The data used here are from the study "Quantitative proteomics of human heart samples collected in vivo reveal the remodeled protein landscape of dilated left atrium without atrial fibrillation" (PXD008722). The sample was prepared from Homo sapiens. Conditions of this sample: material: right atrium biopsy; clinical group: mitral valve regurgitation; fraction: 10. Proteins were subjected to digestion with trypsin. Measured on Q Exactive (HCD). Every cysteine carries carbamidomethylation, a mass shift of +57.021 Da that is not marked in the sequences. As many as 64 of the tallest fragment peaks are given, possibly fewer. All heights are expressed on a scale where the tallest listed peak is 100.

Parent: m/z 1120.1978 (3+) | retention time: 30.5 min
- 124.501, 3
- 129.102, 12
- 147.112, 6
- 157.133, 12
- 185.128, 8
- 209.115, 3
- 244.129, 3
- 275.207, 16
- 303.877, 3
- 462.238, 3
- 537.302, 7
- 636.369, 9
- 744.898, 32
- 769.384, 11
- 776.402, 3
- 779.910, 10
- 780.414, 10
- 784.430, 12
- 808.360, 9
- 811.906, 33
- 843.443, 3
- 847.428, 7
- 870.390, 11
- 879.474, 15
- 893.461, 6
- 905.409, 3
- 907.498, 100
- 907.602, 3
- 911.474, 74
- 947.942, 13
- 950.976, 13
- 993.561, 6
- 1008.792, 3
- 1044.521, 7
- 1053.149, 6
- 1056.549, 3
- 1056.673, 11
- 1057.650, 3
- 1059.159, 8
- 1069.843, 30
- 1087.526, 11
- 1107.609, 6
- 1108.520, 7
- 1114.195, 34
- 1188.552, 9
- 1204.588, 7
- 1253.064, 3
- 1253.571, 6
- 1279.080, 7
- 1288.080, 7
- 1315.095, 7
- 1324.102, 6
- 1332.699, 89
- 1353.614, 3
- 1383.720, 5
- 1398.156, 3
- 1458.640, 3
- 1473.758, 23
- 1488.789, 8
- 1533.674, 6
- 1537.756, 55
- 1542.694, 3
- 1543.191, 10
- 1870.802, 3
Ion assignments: y1+ (147.112), y2+ (275.207), y4+ (537.302), y5+ (636.369), y12+ (1458.640), y16+ (1870.802), y23++ (1288.080), b2+ (185.128), b8+ (784.430), b15+ (1488.789), b15++ (744.898), b16++ (780.414), b18++ (893.461), b19++ (950.976), b22++ (1087.526), b24++ (1188.552), b25++ (1253.064), b29++ (1542.694), y1-H2O+ (129.102), y23-H2O++ (1279.080), y24-NH3++ (1315.095), b29-H2O++ (1533.674), a2+ (157.133), parent-H2O+++ (1114.195), b25++ isotope (1253.571), b29++ isotope (1543.191)
Likeliest peptide: AITQGNKAPARPAPDAPEDTGDSDEW[Dioxidation]VFDKK
P(correct): 40%
Close rivals: nothing close